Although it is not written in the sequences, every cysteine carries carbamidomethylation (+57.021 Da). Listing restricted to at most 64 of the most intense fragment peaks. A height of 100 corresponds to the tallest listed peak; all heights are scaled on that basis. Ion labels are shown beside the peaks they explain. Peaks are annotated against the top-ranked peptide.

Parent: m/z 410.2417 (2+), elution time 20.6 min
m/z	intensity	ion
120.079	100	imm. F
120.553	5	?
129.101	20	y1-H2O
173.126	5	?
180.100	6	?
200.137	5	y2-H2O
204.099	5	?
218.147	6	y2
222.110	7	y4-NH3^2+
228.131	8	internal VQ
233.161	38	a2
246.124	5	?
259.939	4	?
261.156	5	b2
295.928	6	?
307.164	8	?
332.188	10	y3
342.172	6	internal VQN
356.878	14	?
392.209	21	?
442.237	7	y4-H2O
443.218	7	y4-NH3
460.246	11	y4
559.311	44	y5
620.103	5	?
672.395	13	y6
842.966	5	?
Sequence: FLVQNAK, 0.99
Modified residues: none
Chemical formula: C38H62N10O10
Mass error: +4.6 ppm
Explained intensity: 76%
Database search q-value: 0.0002
Measured neutral mass: 818.469 Da

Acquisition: organism=Arabidopsis thaliana. Proteolytic enzyme: trypsin. Spectra from Orbitrap Exploris 480, fragmentation method HCD.